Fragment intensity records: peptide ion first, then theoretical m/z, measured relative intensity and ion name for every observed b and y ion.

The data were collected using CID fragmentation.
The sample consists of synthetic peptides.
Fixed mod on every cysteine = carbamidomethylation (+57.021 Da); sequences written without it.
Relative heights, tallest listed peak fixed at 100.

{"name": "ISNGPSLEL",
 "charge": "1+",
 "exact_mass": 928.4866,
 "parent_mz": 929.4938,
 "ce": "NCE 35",
 "mz": [315.1663,372.1878,374.2286,461.2606,469.2405,556.2725,558.3134,615.3348,669.3566,729.3777,798.3992,816.4098],
 "i": [1,1,2,1,10,12,57,71,46,87,100,26],
 "ann": ["b3","b4","y3","y4","b5","b6","y5","y6","b7","y7","b8","y8"]}

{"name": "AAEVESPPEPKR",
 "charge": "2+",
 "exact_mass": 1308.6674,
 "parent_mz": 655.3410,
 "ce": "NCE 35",
 "mz": [272.1241,303.2139,362.2110,371.1925,400.2667,405.7271,470.2484,500.2351,519.7825,529.3093,568.2852,584.3038,587.2672,619.8224,626.3621,684.3199,723.4148,781.3727,810.4468,910.4153,939.4894,1007.4680,1038.5579,1135.5630,1167.6005,1238.6376],
 "i": [13,1,4,7,30,5,5,8,19,2,3,17,11,17,13,2,100,1,65,13,43,1,8,3,1,1],
 "ann": ["b3","y2","y6(2+)","b4","y3","y7(2+)","y8(2+)","b5","y9(2+)","y4","b11(2+)","y10(2+)","b6","y11(2+)","y5","b7","y6","b8","y7","b9","y8","b10","y9","b11","y10","y11"]}

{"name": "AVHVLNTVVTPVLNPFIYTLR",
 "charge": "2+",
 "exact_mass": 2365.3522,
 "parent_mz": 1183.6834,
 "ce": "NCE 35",
 "mz": [389.2507,407.2401,520.3242,552.3140,566.3297,618.3610,634.3671,665.3981,672.4059,717.4112,729.4274,735.4148,812.4665,816.4796,834.4832,909.5193,924.0249,933.5516,980.5670,989.5616,1023.5622,1034.5994,1040.0854,1096.6276,1098.6306,1131.6521,1136.6462,1148.1648,1230.7205,1235.7147,1332.7675,1343.8046,1433.8151,1457.8475,1532.8835,1554.9003,1631.9519,1701.9686,1732.9996,1815.0527,1847.0426,1960.1266,1978.1161],
 "i": [1,8,10,7,1,1,7,2,1,9,1,17,1,33,38,20,1,53,2,1,17,49,5,1,15,2,9,2,4,2,100,7,72,9,72,1,17,1,8,4,11,9,1],
 "ann": ["y3","b4","b5","y4","b11(2+)","y10(2+)","b6","y5","b13(2+)","y12(2+)","b14(2+)","b7","y6","y14(2+)","b8","y7","y16(2+)","b9","y17(2+)","b18(2+)","y8","b10","b19(2+)","b20(2+)","y19(2+)","b11","y9","y20(2+)","b12","y10","y11","b13","y12","b14","y13","b15","y14","b16","y15","b17","y16","y17","b18"]}

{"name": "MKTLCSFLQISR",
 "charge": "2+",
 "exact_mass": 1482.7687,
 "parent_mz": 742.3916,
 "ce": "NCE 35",
 "mz": [260.1427,262.1510,361.1722,361.1904,375.2350,382.2267,474.2745,491.2484,503.2936,505.7580,555.2777,562.3000,611.8198,616.3777,634.3051,655.3358,676.8714,721.3372,763.4461,850.4781,868.4056,981.4896,1010.5088,1109.5482,1123.5929,1222.6323,1224.6405,1309.6643,1352.7355],
 "i": [19,9,9,9,12,1,10,1,24,1,1,1,3,27,11,3,35,8,18,58,9,12,84,10,49,12,100,5,1],
 "ann": ["b2","y2","b6(2+)","b3","y3","y6(2+)","b4","b8(2+)","y4","y8(2+)","b9(2+)","y9(2+)","b10(2+)","y5","b5","b11(2+)","y11(2+)","b6","y6","y7","b7","b8","y8","b9","y9","b10","y10","b11","y11"]}

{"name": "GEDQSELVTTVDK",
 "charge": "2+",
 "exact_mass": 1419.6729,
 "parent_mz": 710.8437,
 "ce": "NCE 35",
 "mz": [262.1397,302.0983,361.2082,388.2316,430.1569,462.2558,496.2690,517.1889,560.2982,563.3035,617.8117,646.2314,662.3719,682.3330,759.3156,775.4560,858.3840,904.4986,959.4316,991.5306,1060.4794,1119.5892,1159.5477,1234.6161,1274.5747],
 "i": [13,5,9,1,7,29,1,8,5,100,20,11,45,1,16,42,49,28,18,46,6,5,8,8,5],
 "ann": ["y2","b3","y3","y7(2+)","b4","y4","y9(2+)","b5","y10(2+)","y5","y11(2+)","b6","y6","y12(2+)","b7","y7","b8","y8","b9","y9","b10","y10","b11","y11","b12"]}

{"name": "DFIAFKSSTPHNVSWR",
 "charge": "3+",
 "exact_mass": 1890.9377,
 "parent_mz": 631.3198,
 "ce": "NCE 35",
 "mz": [181.1028,263.1026,274.1530,331.1745,361.1983,376.1867,399.7039,405.2133,447.2238,448.2303,448.7292,499.2531,542.2701,547.2987,585.7861,594.2922,616.3090,649.8336,661.3416,673.3304,722.3872,722.8646,723.3679,758.8864,766.3806,798.4006,809.4192,815.4285,895.4533,896.4512,996.5010,997.4989,1083.5330,1094.5516,1170.5651],
 "i": [1,31,2,4,5,22,14,7,20,51,22,2,11,25,54,17,35,46,50,17,8,8,100,77,5,15,34,83,27,17,5,10,5,1,11],
 "ann": ["y2(2+)","b2","y4(2+)","y5(2+)","y2","b3","y6(2+)","b7(2+)","b4","y3","b8(2+)","b9(2+)","y9(2+)","y4","y10(2+)","b5","b11(2+)","y11(2+)","y5","b12(2+)","b6","b13(2+)","y12(2+)","y13(2+)","b14(2+)","y6","b7","y14(2+)","y7","b8","y8","b9","y9","b10","y10"]}

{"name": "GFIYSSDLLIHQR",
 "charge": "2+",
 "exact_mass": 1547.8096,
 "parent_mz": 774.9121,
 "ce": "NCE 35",
 "mz": [303.1775,318.1812,390.2480,440.2365,447.7614,481.2445,491.2774,534.7935,553.3205,568.2766,616.3251,623.8270,655.3086,666.4045,672.8671,746.4014,779.4886,883.4196,894.5156,981.5476,996.5037,1068.5796,1109.5878,1231.6429,1246.6466,1344.7271,1374.7052,1491.7954],
 "i": [21,16,1,100,1,8,3,12,77,7,61,1,4,52,47,13,15,18,34,52,29,90,23,50,34,3,10,1],
 "ann": ["y2","b3","y6(2+)","y3","y7(2+)","b4","y8(2+)","y9(2+)","y4","b5","y10(2+)","b11(2+)","b6","y5","y11(2+)","y12(2+)","y6","b8","y7","y8","b9","y9","b10","y10","b11","y11","b12","y12"]}

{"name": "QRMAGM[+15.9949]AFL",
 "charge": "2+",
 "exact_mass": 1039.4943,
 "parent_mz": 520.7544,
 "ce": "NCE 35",
 "mz": [244.1259,279.1703,285.1670,346.1544,350.2074,381.6729,416.2075,455.2071,487.2446,497.2428,544.2661,554.2643,625.3014,691.3015,756.3419,762.3386,909.4070,912.4430],
 "i": [1,16,3,2,5,22,3,100,7,7,2,3,2,9,3,30,7,1],
 "ann": ["b4(2+)","y2","b2","b6(2+)","y3","b7(2+)","b3","b8(2+)","b4","y4","b5","y5","y6","b6","y7","b7","b8","y8"]}

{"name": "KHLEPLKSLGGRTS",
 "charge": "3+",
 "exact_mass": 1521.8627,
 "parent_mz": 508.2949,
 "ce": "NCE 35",
 "mz": [182.1030,190.1263,207.0975,239.1244,254.6475,266.1612,295.6665,303.1739,359.7159,363.1987,379.2452,403.2299,420.2201,423.7634,459.7720,467.2794,477.2416,508.2878,508.2984,523.8215,552.3322,572.8196,580.8430,590.3256,605.3406,629.3617,658.8935,677.3577,697.8912,718.4246,805.4526,846.5196,918.5367,933.5516,1015.5895,1103.6571,1144.6321,1160.6786,1257.7162],
 "i": [1,1,1,1,1,2,1,1,1,1,2,7,2,8,13,5,21,1,1,6,1,3,1,11,1,21,1,20,100,9,2,7,1,1,2,1,1,1,1],
 "ann": ["y3(2+)","b3(2+)","y2","y5(2+)","b4(2+)","b2","y6(2+)","b5(2+)","b6(2+)","y3","b3","y8(2+)","y4","b7(2+)","y9(2+)","b8(2+)","y5","b4","y10(2+)","b9(2+)","b10(2+)","y11(2+)","b11(2+)","y6","b5","y12(2+)","b12(2+)","y7","y13(2+)","b6","y8","b7","y9","b8","y10","b10","y11","b11","y12"]}

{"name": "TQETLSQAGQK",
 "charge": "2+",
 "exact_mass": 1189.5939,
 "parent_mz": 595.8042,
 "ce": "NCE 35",
 "mz": [230.1135,266.1479,275.1714,332.1928,359.1561,366.2060,403.2299,460.2038,481.2511,531.2885,545.2804,573.2878,618.3206,660.3199,731.4046,788.3785,832.4523,859.4156,916.4371,961.4949,1044.4956,1089.5535],
 "i": [36,1,4,19,19,1,26,12,2,18,8,25,76,5,26,9,46,13,5,100,12,1],
 "ann": ["b2","y5(2+)","y2","y3","b3","y7(2+)","y4","b4","y9(2+)","y5","y10(2+)","b5","y6","b6","y7","b7","y8","b8","b9","y9","b10","y10"]}

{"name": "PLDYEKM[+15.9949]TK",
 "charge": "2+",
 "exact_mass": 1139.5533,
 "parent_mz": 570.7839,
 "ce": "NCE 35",
 "mz": [211.1441,248.1605,262.1490,326.1711,395.1959,408.2020,447.2073,465.7155,489.2344,497.7311,522.2575,523.2908,618.2770,652.3334,746.3719,815.3968,893.4073,930.4237,994.4550,1043.5078],
 "i": [16,5,3,42,12,9,1,48,15,6,43,47,23,15,10,44,4,100,14,11],
 "ann": ["b2","y2","y4(2+)","b3","y3","y6(2+)","b7(2+)","y7(2+)","b4","b8(2+)","y8(2+)","y4","b5","y5","b6","y6","b7","y7","b8","y8"]}